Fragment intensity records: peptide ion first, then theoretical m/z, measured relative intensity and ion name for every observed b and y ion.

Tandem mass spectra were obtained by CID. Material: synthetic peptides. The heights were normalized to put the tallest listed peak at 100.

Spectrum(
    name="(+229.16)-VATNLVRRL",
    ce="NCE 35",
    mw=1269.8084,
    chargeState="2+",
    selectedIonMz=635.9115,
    msms={288.203: (3, "y2"), 329.239: (5, "b1"), 400.276: (3, "b2"), 471.796: (1, "y8(2+)"), 492.314: (5, "b7(2+)"), 501.323: (7, "b3"), 543.373: (2, "y4"), 570.364: (100, "b8(2+)"), 615.366: (34, "b4"), 728.450: (3, "b5"), 770.500: (1, "y6"), 827.519: (3, "b6"), 942.584: (3, "y8"), 983.620: (9, "b7")}
)

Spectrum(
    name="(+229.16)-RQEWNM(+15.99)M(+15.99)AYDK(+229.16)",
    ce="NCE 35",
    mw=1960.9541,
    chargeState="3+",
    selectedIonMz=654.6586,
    msms={322.190: (40, "b3(2+)"), 376.276: (100, "y1"), 472.251: (40, "b5(2+)"), 491.303: (60, "y2"), 619.286: (20, "b7(2+)"), 654.366: (20, "y3"), 725.403: (60, "y4"), 793.850: (80, "b10(2+)"), 872.439: (40, "y5")}
)

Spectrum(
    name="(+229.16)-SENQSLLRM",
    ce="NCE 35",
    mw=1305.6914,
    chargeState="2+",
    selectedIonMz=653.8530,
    msms={306.159: (4, "y2"), 310.183: (1, "y5(2+)"), 317.202: (7, "b1"), 374.213: (1, "y6(2+)"), 419.243: (5, "y3"), 431.234: (2, "y7(2+)"), 446.245: (22, "b2"), 495.755: (2, "y8(2+)"), 532.328: (10, "y4"), 560.288: (14, "b3"), 579.327: (100, "b8(2+)"), 619.360: (9, "y5"), 688.346: (10, "b4"), 747.418: (10, "y6"), 775.378: (24, "b5"), 861.461: (27, "y7"), 888.462: (40, "b6"), 990.504: (9, "y8"), 1001.547: (27, "b7")}
)

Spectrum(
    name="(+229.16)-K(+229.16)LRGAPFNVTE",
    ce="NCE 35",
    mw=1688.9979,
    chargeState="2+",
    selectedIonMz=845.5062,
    msms={249.108: (1, "y2"), 492.840: (3, "b5(2+)"), 541.366: (3, "b6(2+)"), 587.428: (9, "b1"), 609.288: (2, "y5"), 614.900: (8, "b7(2+)"), 671.922: (100, "b8(2+)"), 700.512: (10, "b2"), 706.341: (12, "y6"), 721.456: (51, "b9(2+)"), 771.980: (61, "b10(2+)"), 777.378: (2, "y7"), 856.613: (5, "b3"), 913.635: (2, "b4"), 984.672: (12, "b5"), 990.500: (6, "y9"), 1103.584: (9, "y10"), 1228.793: (3, "b7"), 1342.836: (5, "b8"), 1441.904: (3, "b9")}
)

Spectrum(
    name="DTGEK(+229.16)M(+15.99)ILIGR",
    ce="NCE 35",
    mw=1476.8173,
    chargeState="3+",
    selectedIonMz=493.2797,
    msms={175.119: (5, "y1"), 217.082: (9, "b2"), 232.140: (10, "y2"), 345.224: (34, "y3"), 359.718: (9, "y6(2+)"), 380.706: (21, "b5(2+)"), 403.146: (8, "b4"), 454.223: (40, "b6(2+)"), 458.309: (100, "y4"), 510.765: (71, "b7(2+)"), 538.347: (31, "y7(2+)"), 567.307: (23, "b8(2+)"), 571.393: (32, "y5"), 602.868: (9, "y8(2+)"), 623.849: (14, "b9(2+)"), 631.379: (33, "y9(2+)"), 652.360: (5, "b10(2+)"), 718.428: (25, "y6"), 760.404: (4, "b5")}
)

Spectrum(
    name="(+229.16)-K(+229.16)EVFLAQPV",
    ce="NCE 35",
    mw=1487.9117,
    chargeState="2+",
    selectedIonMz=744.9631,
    msms={215.139: (2, "y2"), 481.807: (3, "b4(2+)"), 538.349: (7, "b5(2+)"), 573.868: (12, "b6(2+)"), 637.897: (100, "b7(2+)"), 686.424: (2, "b8(2+)"), 815.539: (1, "b3"), 962.608: (2, "b4"), 1075.692: (3, "b5"), 1146.729: (7, "b6"), 1274.787: (15, "b7")}
)

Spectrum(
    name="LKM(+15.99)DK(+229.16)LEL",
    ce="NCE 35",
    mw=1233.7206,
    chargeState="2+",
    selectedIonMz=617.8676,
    msms={261.145: (3, "y2"), 374.229: (4, "y3"), 389.222: (1, "b3"), 431.257: (12, "b5(2+)"), 487.799: (35, "b6(2+)"), 497.278: (2, "y6(2+)"), 504.249: (13, "b4"), 552.320: (90, "b7(2+)"), 561.326: (100, "y7(2+)"), 846.513: (8, "y5"), 861.507: (4, "b5"), 974.591: (4, "b6"), 1103.633: (1, "b7")}
)

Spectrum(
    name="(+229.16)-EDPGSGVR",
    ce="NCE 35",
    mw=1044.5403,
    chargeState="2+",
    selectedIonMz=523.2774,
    msms={175.119: (6, "y1"), 331.209: (1, "y3"), 359.213: (2, "b1"), 474.240: (100, "b2"), 475.262: (26, "y5"), 572.315: (98, "y6"), 772.367: (2, "b6"), 871.436: (3, "b7")}
)

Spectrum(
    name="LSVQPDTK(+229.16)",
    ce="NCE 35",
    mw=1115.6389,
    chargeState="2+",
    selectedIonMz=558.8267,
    msms={201.123: (2, "b2"), 300.192: (2, "b3"), 345.205: (4, "y4(2+)"), 376.276: (6, "y1"), 409.234: (8, "y5(2+)"), 428.250: (24, "b4"), 458.769: (5, "y6(2+)"), 477.323: (4, "y2"), 502.285: (2, "y7(2+)"), 525.303: (1, "b5"), 592.350: (2, "y3"), 640.330: (1, "b6"), 689.403: (100, "y4"), 741.378: (1, "b7"), 817.462: (3, "y5")}
)

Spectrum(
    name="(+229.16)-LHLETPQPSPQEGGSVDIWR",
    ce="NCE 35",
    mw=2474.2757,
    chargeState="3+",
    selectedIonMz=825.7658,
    msms={343.254: (2, "b1"), 361.198: (6, "y2"), 412.247: (6, "b5(2+)"), 460.774: (3, "b6(2+)"), 474.282: (8, "y3"), 480.313: (8, "b2"), 524.803: (40, "b7(2+)"), 573.329: (4, "b8(2+)"), 589.309: (8, "y4"), 593.397: (6, "b3"), 616.845: (14, "b9(2+)"), 622.307: (83, "y11(2+)"), 665.372: (3, "b10(2+)"), 688.378: (3, "y5"), 714.349: (100, "y13(2+)"), 722.440: (24, "b4"), 729.401: (9, "b11(2+)"), 775.410: (11, "y6"), 778.379: (2, "y14(2+)"), 793.922: (23, "b12(2+)"), 832.431: (5, "y7"), 850.944: (3, "b14(2+)"), 877.429: (10, "y16(2+)"), 889.453: (19, "y8"), 894.460: (4, "b15(2+)"), 943.994: (4, "b16(2+)"), 998.492: (2, "y18(2+)"), 1001.508: (8, "b17(2+)"), 1018.495: (12, "y9"), 1048.599: (63, "b7"), 1058.050: (9, "b18(2+)"), 1146.554: (3, "y10"), 1151.089: (6, "b19(2+)"), 1232.684: (14, "b9"), 1243.607: (30, "y11"), 1330.639: (3, "y12"), 1427.691: (22, "y13")}
)

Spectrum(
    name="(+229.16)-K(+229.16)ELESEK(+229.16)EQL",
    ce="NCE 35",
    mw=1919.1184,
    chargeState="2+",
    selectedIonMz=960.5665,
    msms={587.428: (29, "b1"), 667.356: (1, "y9(2+)"), 716.471: (40, "b2"), 746.461: (39, "y4"), 766.469: (49, "b7(2+)"), 829.555: (35, "b3"), 830.990: (100, "b8(2+)"), 875.504: (8, "y5"), 895.019: (92, "b9(2+)"), 962.536: (4, "y6"), 1045.629: (9, "b5"), 1091.578: (16, "y7"), 1174.672: (32, "b6"), 1204.662: (27, "y8"), 1333.705: (23, "y9"), 1531.930: (1, "b7"), 1660.972: (2, "b8")}
)